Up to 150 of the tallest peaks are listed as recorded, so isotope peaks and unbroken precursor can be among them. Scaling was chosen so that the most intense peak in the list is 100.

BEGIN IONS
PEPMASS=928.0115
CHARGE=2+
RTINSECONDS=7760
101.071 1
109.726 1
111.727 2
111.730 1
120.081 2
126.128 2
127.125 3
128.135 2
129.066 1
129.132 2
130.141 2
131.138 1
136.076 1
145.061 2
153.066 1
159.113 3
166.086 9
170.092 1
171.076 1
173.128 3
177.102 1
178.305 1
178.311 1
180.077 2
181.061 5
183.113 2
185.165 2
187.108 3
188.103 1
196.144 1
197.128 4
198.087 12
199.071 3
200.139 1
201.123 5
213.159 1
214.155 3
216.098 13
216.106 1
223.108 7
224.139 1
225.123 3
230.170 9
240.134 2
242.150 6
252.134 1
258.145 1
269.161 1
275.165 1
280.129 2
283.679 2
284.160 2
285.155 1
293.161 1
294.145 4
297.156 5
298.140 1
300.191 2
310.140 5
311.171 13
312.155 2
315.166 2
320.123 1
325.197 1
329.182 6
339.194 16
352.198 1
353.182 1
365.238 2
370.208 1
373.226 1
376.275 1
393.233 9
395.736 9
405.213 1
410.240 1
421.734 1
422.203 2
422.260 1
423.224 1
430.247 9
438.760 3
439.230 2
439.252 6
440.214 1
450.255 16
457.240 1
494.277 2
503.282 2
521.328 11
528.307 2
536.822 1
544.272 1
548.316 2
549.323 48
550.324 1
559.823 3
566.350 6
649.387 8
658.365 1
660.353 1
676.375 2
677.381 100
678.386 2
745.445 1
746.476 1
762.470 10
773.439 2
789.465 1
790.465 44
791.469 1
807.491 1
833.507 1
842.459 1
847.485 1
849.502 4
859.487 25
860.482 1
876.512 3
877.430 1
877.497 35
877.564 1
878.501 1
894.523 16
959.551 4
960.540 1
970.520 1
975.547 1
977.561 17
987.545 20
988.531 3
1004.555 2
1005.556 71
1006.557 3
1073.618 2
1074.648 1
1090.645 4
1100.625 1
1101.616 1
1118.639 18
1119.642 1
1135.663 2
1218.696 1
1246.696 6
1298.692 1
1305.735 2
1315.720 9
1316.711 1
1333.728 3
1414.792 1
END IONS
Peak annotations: 101.07 imm Q, 120.08 imm F, 126.13 tag reporter, 127.13 tag reporter, 128.14 tag reporter, 129.13 tag reporter, 130.14 tag reporter, 131.14 tag reporter, 136.08 imm Y, 145.06 internal SG, 159.11 internal SV-CO, 166.09 y1, 173.13 internal LS-CO, 183.11 internal LS-H2O, 185.17 internal VI-CO, 187.11 internal SV, 188.10 internal SQ-CO, 198.09 internal SQ-H2O, 201.12 internal LS, 213.16 internal VI, 214.16 internal QL-CO, 216.10 internal SQ, 223.11 y2, 230.17 cleaved tag, 240.13 internal ISG-H2O, 242.15 internal QL, 258.15 internal ISG, 285.16 internal GVQ, 297.16 internal QSV-H2O, 300.19 internal SVI, 310.14 y3, 311.17 internal QLS-H2O, 315.17 internal QSV, 329.18 internal QLS, 365.24 a1, 370.21 internal QIQ, 393.23 b1, 405.21 y4-H2O, 422.26 a2, 423.22 y4, 450.26 b2, 457.24 internal QLSQ, 521.33 a3, 549.32 b3, 550.32 b3 isotope, 649.39 a4, 660.35 b4-NH3, 677.38 b4, 678.39 b4 isotope, 762.47 a5, 773.44 b5-NH3, 790.47 b5, 791.47 b5 isotope, 849.50 a6, 859.49 b6-H2O, 877.50 b6, 878.50 b6 isotope, 977.56 a7, 987.55 b7-H2O, 988.53 b7-NH3, 1005.56 b7, 1006.56 b7 isotope, 1090.65 a8, 1100.63 b8-H2O, 1101.62 b8-NH3, 1118.64 b8, 1119.64 b8 isotope, 1218.70 a9, 1246.70 b9, 1305.74 a10, 1315.72 b10-H2O, 1333.73 b10, 1414.79 b11-H2O
Peptide call: [TMT6plex]-YGVQLSQIQSVISGF
Confidence: 0.99
Close rivals: none found
PTMs: a TMT 6/10/11-plex tag on the N-terminus
Elemental formula: C82[13C]4H136N19[15N]O25
Calculated mass: 1854.0090 Da
Error: -0.3 ppm
Bonds covered: 14 of 14
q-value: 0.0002
Protein's organism: Mus musculus
Observed mass: 1854.008 Da
Cleavage: one end was not made by the enzyme
Stretches of unproven order: none

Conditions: The sample is from Mus musculus. Gnotobiotic mice were colonized with a bacterial consortium, a fungal consortium, both, or kept germ-free to study how gut fungi change the host proteome. Jejunal tissue was analysed with TMT 6-plex labelling, with several samples mixed in each run. Protease: trypsin. Data were collected with HCD fragmentation on Orbitrap Fusion Lumos.